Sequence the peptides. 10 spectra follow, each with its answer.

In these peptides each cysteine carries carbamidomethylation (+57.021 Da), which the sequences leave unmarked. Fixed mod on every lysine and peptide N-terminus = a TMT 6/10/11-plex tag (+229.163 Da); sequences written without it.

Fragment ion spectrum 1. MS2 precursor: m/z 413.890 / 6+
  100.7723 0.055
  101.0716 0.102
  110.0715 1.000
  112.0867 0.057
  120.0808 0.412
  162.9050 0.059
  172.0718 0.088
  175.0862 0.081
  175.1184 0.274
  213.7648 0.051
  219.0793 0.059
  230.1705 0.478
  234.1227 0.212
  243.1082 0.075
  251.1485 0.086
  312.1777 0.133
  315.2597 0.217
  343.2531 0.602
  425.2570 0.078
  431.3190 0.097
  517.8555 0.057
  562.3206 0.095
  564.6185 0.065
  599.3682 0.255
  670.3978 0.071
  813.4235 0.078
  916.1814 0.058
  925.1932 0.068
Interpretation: IAQGAANGINFLHENHHIHR [0.90]
Measured neutral mass: 2477.296 Da
Ions assigned:
101.0716  immonium Q
110.0715  immonium H
112.0867  immonium R-NH3
120.0808  immonium F
172.0718  int(NG)
175.1184  y_1
230.1705  cleaved tag
243.1082  int(ANG)
251.1485  int(LH)
312.1777  y_2
315.2597  a_1
343.2531  b_1
425.2570  y_3
562.3206  y_4
599.3682  b_4
670.3978  b_5
813.4235  y_6

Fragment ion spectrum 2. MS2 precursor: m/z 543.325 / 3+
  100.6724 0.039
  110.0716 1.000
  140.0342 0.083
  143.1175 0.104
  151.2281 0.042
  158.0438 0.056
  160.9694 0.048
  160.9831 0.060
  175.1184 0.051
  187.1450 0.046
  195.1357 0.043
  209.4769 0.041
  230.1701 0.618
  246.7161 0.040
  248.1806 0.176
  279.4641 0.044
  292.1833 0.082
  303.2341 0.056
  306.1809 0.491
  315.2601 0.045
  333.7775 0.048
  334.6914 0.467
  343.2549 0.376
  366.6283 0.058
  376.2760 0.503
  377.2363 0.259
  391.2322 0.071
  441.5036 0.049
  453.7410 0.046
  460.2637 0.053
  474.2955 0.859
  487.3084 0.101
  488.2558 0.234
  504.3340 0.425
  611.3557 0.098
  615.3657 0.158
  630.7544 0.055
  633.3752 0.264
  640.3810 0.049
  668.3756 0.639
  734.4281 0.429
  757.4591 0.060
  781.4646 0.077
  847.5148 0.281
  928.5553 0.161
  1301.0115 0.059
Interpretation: LMHGILTEQK [0.99]
Measured neutral mass: 1626.953 Da
Ions assigned:
110.0716  immonium H
230.1701  cleaved tag
306.1809  b_3(2+)
315.2601  a_1
334.6914  b_4(2+)
343.2549  b_1
376.2760  y_1
391.2322  b_5(2+)
474.2955  b_2
487.3084  y_2-NH3
504.3340  y_2
611.3557  b_3
615.3657  y_3-H2O
633.3752  y_3
640.3810  a_4
668.3756  b_4
734.4281  y_4
781.4646  b_5
847.5148  y_5

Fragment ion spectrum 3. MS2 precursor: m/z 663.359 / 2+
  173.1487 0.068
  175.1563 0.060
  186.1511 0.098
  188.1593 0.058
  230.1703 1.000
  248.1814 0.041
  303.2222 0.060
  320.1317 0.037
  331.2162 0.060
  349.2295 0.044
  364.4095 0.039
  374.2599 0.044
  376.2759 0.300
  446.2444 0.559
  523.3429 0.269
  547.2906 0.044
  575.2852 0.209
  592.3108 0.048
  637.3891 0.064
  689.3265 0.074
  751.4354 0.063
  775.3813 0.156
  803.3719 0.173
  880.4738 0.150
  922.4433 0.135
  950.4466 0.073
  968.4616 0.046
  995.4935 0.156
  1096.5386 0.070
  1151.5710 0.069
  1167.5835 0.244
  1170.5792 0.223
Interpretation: TDENNFK [0.99]
Measured neutral mass: 1324.703 Da
Ions assigned:
230.1703  cleaved tag
303.2222  a_1
331.2162  b_1
376.2759  y_1
446.2444  b_2
523.3429  y_2
547.2906  a_3
575.2852  b_3
637.3891  y_3
689.3265  b_4
751.4354  y_4
775.3813  a_5
803.3719  b_5
880.4738  y_5
922.4433  a_6
950.4466  b_6
995.4935  y_6

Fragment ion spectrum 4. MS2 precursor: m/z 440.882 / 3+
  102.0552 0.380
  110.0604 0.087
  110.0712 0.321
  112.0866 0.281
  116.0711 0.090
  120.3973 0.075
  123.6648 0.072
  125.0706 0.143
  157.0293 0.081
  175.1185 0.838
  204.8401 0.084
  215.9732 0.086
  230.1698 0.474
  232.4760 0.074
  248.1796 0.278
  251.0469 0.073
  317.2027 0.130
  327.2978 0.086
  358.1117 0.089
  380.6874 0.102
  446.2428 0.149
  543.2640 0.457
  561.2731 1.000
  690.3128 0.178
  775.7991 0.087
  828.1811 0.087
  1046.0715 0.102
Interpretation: SEDEANRDR [0.95]
Measured neutral mass: 1319.624 Da
Ions assigned:
102.0552  immonium E
112.0866  immonium R-NH3
175.1185  y_1
230.1698  cleaved tag
317.2027  b_1
380.6874  y_6(2+)
446.2428  b_2
543.2640  b_3-H2O
561.2731  b_3
690.3128  b_4

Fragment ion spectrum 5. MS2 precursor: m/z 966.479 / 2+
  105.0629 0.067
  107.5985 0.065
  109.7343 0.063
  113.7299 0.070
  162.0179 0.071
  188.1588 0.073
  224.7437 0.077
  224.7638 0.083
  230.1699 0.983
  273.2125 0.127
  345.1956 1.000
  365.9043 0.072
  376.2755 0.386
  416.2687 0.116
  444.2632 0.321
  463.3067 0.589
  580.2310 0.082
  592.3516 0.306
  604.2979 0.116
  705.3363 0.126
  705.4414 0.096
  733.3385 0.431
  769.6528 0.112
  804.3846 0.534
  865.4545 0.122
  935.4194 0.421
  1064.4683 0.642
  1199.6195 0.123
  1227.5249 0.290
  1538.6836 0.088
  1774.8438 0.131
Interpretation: DVCEAMEYLESK [0.99]
Measured neutral mass: 1930.943 Da
Ions assigned:
230.1699  cleaved tag
345.1956  b_1
376.2755  y_1
416.2687  a_2
444.2632  b_2
463.3067  y_2
592.3516  y_3
604.2979  b_3
705.4414  y_4
733.3385  b_4
804.3846  b_5
935.4194  b_6
1064.4683  b_7
1199.6195  y_8
1227.5249  b_8
1538.6836  b_11-H2O

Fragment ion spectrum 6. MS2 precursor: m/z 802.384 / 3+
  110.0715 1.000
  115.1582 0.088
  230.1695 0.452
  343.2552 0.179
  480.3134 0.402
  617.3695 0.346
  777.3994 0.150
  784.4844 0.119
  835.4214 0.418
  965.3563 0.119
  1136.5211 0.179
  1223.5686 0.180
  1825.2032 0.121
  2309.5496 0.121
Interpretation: LHHCPGNHSWDSTISGSQR [0.90]
Measured neutral mass: 2404.130 Da
Ions assigned:
110.0715  immonium H
230.1695  cleaved tag
343.2552  b_1
480.3134  b_2
617.3695  b_3
777.3994  b_4
835.4214  y_8
1136.5211  y_10
1223.5686  y_11

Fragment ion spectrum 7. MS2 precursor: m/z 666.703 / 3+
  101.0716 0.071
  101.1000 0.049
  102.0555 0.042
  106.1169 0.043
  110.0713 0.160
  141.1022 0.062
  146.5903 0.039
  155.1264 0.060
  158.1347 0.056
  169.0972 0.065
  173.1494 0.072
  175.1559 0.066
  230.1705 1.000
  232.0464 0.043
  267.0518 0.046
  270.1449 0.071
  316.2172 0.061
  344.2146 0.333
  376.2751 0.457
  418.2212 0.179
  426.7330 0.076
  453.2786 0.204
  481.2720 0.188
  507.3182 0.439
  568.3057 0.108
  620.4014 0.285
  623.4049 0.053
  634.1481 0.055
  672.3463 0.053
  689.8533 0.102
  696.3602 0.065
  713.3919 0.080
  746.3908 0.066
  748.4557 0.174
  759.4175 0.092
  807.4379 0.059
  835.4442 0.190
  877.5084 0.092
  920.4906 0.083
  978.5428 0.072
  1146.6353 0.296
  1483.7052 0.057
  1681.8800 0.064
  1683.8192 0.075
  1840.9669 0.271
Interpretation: NHSQRPATEQLMK [0.99]
Measured neutral mass: 1997.087 Da
Ions assigned:
101.0716  immonium Q
102.0555  immonium E
110.0713  immonium H
141.1022  int(PA-CO)
169.0972  int(PA)
230.1705  cleaved tag
270.1449  int(PAT)
316.2172  a_1
344.2146  b_1
376.2751  y_1
418.2212  b_5-NH3(2+)
426.7330  b_5(2+)
453.2786  a_2
481.2720  b_2
507.3182  y_2
568.3057  b_3
620.4014  y_3
689.8533  b_10(2+)
696.3602  b_4
746.3908  b_11(2+)
748.4557  y_4
759.4175  y_11(2+)
835.4442  b_5-NH3
877.5084  y_5
978.5428  y_6
1146.6353  y_8

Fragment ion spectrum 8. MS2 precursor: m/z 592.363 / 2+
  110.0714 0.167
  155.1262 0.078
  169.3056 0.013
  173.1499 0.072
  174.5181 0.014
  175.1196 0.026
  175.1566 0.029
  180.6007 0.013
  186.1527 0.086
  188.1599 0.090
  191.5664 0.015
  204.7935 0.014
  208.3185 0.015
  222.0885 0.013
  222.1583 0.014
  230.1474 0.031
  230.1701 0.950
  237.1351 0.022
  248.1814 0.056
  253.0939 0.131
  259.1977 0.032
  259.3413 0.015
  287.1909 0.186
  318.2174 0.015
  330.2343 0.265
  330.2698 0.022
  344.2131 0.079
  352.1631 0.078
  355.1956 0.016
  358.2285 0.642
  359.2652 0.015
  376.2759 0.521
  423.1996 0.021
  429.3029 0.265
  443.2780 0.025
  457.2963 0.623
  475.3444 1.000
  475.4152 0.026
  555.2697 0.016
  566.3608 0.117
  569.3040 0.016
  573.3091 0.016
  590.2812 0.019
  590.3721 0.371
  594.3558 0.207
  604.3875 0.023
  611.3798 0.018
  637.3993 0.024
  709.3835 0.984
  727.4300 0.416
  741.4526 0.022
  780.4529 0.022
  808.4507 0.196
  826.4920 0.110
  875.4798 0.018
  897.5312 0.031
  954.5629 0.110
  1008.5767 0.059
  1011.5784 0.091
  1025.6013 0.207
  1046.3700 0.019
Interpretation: GAVHDVK [0.99]
Measured neutral mass: 1182.711 Da
Ions assigned:
110.0714  immonium H
230.1701  cleaved tag
237.1351  int(VH)
253.0939  int(HD)
259.1977  a_1
287.1909  b_1
330.2343  a_2
352.1631  int(VHD)
355.1956  b_5(2+)
358.2285  b_2
376.2759  y_1
423.1996  int(AVHD)
429.3029  a_3
457.2963  b_3
475.3444  y_2
566.3608  a_4
590.3721  y_3
594.3558  b_4
709.3835  b_5
727.4300  y_4
780.4529  a_6
808.4507  b_6
826.4920  y_5
897.5312  y_6

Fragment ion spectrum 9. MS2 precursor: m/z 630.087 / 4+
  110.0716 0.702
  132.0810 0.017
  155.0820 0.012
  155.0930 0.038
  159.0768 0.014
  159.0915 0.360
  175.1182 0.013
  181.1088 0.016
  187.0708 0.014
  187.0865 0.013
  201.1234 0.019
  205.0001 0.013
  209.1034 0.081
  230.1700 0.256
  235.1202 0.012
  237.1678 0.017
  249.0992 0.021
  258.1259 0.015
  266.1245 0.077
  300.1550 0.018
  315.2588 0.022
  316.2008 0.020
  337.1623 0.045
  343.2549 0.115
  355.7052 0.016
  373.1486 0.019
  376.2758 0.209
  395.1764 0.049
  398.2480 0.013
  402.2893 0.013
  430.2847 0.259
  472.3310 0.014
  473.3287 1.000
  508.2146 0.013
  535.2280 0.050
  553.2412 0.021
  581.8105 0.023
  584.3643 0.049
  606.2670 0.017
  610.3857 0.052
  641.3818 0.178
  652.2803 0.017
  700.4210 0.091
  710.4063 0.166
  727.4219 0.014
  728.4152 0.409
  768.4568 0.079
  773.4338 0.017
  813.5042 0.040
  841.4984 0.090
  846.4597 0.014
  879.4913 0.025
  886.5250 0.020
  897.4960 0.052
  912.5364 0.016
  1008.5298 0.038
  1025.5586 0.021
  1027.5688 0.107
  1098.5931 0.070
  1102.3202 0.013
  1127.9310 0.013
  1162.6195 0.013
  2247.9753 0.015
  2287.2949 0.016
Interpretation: LSPGGSLADAWAHQEGTHPK [0.99]
Measured neutral mass: 2516.319 Da
Ions assigned:
110.0716  immonium H
155.0820  int(PG)
159.0768  int(GT)
159.0915  immonium W
181.1088  int(AH-CO)
187.0708  int(AD)
201.1234  int(SL)
209.1034  int(AH)
230.1700  cleaved tag
235.1202  int(HP)
237.1678  y_2(2+)
258.1259  int(AW)
266.1245  int(HQ)
300.1550  int(LAD)
315.2588  a_1
337.1623  int(AHQ)
343.2549  b_1
373.1486  int(DAW)
376.2758  y_1
402.2893  a_2
430.2847  b_2
473.3287  y_2
581.8105  y_8(2+)
584.3643  b_4
610.3857  y_3
641.3818  b_5
700.4210  a_6
710.4063  b_6-H2O
728.4152  b_6
768.4568  y_5
813.5042  a_7
841.4984  b_7
879.4913  y_6-H2O
897.4960  y_6
912.5364  b_8
1008.5298  y_7-NH3
1025.5586  y_7
1027.5688  b_9
1098.5931  b_10
1162.6195  y_8

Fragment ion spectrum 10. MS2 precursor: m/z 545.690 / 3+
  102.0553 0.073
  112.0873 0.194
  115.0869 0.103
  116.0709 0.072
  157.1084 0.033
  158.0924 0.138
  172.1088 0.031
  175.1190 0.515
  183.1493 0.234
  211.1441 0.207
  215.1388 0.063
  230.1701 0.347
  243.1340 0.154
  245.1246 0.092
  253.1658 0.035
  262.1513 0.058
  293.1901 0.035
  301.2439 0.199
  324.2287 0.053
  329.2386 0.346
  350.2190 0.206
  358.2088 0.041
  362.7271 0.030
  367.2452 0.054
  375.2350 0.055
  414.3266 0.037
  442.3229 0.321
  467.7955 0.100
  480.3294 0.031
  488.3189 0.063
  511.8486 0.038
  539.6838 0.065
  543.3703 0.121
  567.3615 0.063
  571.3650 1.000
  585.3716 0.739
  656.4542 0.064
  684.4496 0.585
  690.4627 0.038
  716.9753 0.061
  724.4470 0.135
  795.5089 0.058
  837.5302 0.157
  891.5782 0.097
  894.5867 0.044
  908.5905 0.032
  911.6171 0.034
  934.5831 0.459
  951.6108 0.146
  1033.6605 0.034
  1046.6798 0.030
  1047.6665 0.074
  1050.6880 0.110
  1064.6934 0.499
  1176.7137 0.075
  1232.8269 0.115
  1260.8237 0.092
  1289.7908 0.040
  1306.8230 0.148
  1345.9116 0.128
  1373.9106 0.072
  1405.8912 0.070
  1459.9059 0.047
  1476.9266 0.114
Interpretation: VIELPLRPLLSR [0.99]
Measured neutral mass: 1634.048 Da
Ions assigned:
102.0553  immonium E
112.0873  immonium R-NH3
157.1084  y_1-H2O
158.0924  y_1-NH3
175.1190  y_1
183.1493  int(LP-CO)
211.1441  int(LP)
215.1388  int(IE-CO)
230.1701  cleaved tag
243.1340  int(IE)
245.1246  y_2-NH3
262.1513  y_2
293.1901  y_5(2+)
301.2439  a_1
324.2287  int(LPL)
329.2386  b_1
358.2088  y_3-NH3
362.7271  y_6-NH3(2+)
367.2452  int(PLR)
375.2350  y_3
414.3266  a_2
442.3229  b_2
467.7955  y_8-NH3(2+)
480.3294  int(LPLR)
488.3189  y_4
539.6838  precursor-H2O(3+)
543.3703  a_3
567.3615  y_5-H2O
571.3650  b_3
585.3716  y_5
656.4542  a_4
684.4496  b_4
690.4627  int(PLRPLL)
724.4470  y_6-NH3
837.5302  y_7-NH3
894.5867  b_6
934.5831  y_8-NH3
951.6108  y_8
1033.6605  b_7-NH3
1046.6798  y_9-H2O
1047.6665  y_9-NH3
1050.6880  b_7
1064.6934  y_9
1176.7137  y_10-NH3
1232.8269  a_9
1260.8237  b_9
1289.7908  y_11-NH3
1306.8230  y_11
1345.9116  a_10
1373.9106  b_10

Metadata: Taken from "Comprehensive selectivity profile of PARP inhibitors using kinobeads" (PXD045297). The sample under study is from Homo sapiens. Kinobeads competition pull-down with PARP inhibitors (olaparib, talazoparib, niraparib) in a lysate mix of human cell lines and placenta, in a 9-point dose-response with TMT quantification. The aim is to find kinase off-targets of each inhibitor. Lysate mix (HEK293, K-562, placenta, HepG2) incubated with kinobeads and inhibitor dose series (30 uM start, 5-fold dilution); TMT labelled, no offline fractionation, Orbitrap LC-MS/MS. Proteolysis was carried out with trypsin.